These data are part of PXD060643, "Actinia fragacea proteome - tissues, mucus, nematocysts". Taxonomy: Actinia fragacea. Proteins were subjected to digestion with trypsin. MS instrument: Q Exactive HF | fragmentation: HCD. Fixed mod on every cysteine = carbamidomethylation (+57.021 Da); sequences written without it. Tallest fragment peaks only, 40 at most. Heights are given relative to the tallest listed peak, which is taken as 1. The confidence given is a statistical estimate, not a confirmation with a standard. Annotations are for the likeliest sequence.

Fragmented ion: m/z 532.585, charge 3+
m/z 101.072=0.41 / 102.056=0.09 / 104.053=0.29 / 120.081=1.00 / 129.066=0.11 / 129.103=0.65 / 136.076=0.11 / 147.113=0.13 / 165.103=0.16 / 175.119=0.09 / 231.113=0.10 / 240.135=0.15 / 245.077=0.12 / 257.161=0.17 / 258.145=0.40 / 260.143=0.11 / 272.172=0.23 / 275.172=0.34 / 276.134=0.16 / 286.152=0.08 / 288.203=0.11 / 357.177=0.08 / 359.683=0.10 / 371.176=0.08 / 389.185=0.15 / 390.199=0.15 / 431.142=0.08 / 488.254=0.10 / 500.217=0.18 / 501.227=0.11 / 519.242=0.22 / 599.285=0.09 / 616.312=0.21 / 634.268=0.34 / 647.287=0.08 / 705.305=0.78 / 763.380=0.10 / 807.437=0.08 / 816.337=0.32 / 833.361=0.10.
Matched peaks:
147.113	y1
275.172	y2
390.199	y3
519.242	y4
634.268	y5
705.305	y6
833.361	y7
260.143	b2
389.185	b3
488.254	b4
616.312	b5
763.380	b6
129.103	y1-H2O
257.161	y2-H2O
258.145	y2-NH3
501.227	y4-H2O
816.337	y7-NH3
371.176	b3-H2O
599.285	b5-NH3
245.077	internal DE
276.134	internal QF
357.177	internal EVQ
431.142	internal ADED
101.072	Q immonium
102.056	E immonium
104.053	M immonium
120.081	F immonium
Assignment: MKEVQFQADEDQK
Assignment confidence: 99%
Other candidates: none in contention
Mods: none
Intensity explained: 81%
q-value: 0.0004
Protein match: Myosin heavy chain, striated muscle-like isoform X1 (LOC116299520, A0A6P8IE54)
Residues: 1837-1849
Neutral mass: 1594.733 Da
Residues the ladder does not order: M1-K2